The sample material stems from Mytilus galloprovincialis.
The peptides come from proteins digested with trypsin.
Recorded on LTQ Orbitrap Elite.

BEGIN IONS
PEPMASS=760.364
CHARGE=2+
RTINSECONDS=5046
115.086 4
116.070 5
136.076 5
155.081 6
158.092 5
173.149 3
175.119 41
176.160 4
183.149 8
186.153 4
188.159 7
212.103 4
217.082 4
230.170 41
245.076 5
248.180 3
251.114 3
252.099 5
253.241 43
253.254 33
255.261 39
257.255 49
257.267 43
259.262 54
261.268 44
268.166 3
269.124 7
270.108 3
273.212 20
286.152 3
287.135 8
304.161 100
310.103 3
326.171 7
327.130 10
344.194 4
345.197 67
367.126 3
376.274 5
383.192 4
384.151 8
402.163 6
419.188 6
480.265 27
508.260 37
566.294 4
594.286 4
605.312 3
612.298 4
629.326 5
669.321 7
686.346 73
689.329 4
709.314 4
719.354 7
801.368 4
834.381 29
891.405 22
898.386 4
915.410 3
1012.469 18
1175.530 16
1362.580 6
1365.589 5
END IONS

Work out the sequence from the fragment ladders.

The precursor has m/z 760.364 and charge 2+, which gives a neutral mass of 1518.713 Da.

Stepping through the y ions from the C-terminus, beginning from water plus a proton (19.018):
y1 175.119: +156.101 = R
y2 304.161: +129.042 = E
y3 419.188: +115.027 = D
y5 629.326: +210.138 = a gap consistent with L/I + P
y6 686.346: +57.020 = G
y7 801.368: +115.022 = D
y8 915.410: +114.042 = N
y9 1012.469: +97.059 = P
y10 1175.530: +163.061 = Y
What is left from the last y ion to MH+: 344.19 = D with the terminal +229.16

b series read N-terminus first; origin at a proton (1.007):
b1 345.197: +344.190 = D with the terminal +229.16
b2 508.260: +163.063 = Y
b3 605.312: +97.052 = P
b4 719.354: +114.042 = N
b5 834.381: +115.027 = D
b6 891.405: +57.024 = G

From these steps alone: (+229.16)-DYPNDG[gap 210.138]DER.

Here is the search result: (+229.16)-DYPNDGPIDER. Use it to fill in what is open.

210.138 = PI (calculated 210.137)
The whole peptide comes to 1518.715 Da, against 1518.713 measured.

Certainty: 0.99
Assigned peaks: 304.16 [y2], 686.35 [y6], 345.20 [b1], 175.12 [y1], 230.17 [intact tag], 508.26 [b2], 834.38 [b5], 480.27 [a2], 891.41 [b6], 1012.47 [y9], 1175.53 [y10], 327.13 [int(PND)], 287.14 [y2-NH3], 384.15 [int(PNDG)], 326.17 [int(PID)], 719.35 [b4], 669.32 [y6-NH3], 155.08 [int(GP)], 419.19 [y3], 402.16 [y3-NH3], 629.33 [y5], 158.09 [y1-NH3], 245.08 [int(DE)], 136.08 [Y immonium], 212.10 [int(PN)], 383.19 [int(DGPI)], 594.29 [int(PNDGPI)], 898.39 [y8-NH3], 612.30 [y5-NH3], 217.08 [int(DE-CO)], 801.37 [y7], 286.15 [y2-H2O], 915.41 [y8], 605.31 [b3], 270.11 [int(DGP)], 268.17 [int(GPI)]